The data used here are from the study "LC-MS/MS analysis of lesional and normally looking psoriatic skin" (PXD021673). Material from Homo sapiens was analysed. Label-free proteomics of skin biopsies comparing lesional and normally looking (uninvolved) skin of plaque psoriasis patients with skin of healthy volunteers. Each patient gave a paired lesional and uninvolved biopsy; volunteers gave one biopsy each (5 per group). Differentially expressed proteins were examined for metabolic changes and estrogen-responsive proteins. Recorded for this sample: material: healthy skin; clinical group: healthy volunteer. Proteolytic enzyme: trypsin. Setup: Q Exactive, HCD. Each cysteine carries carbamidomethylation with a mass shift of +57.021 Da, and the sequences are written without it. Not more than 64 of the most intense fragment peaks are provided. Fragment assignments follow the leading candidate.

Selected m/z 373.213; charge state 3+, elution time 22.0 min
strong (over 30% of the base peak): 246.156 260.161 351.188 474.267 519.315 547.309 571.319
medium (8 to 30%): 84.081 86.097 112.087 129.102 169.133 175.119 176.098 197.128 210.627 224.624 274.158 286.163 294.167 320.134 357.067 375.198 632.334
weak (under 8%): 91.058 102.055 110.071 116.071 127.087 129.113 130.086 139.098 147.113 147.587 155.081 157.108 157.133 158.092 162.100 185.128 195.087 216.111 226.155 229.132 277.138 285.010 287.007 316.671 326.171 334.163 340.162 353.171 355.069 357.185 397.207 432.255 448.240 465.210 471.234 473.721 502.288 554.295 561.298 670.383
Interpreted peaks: 175.12 = y1, 246.16 = y2, 375.20 = y3, 474.27 = y4, 571.32 = y5, 286.16 = y5++, 670.38 = y6, 294.17 = b2, 147.59 = b2++, 351.19 = b3, 176.10 = b3++, 448.24 = b4, 224.62 = b4++, 547.31 = b5, 274.16 = b5++, 157.11 = y1-H2O, 158.09 = y1-NH3, 229.13 = y2-NH3, 357.19 = y3-H2O, 554.30 = y5-NH3, 277.14 = b2-NH3, 334.16 = b3-NH3, 216.11 = b4-NH3++, 129.11 = a1, 519.32 = a5, 127.09 = internal GP-CO, 155.08 = internal GP, 169.13 = internal PV-CO, 195.09 = internal HG, 197.13 = internal PV, 326.17 = internal PVE, 397.21 = internal PVEA, 102.06 = immonium E, 110.07 = immonium H, 112.09 = immonium R-NH3
Proposed peptide: RHGPVPVEAR
Probability correct: 0.99
Modifications: none | Share of listed intensity explained: 71%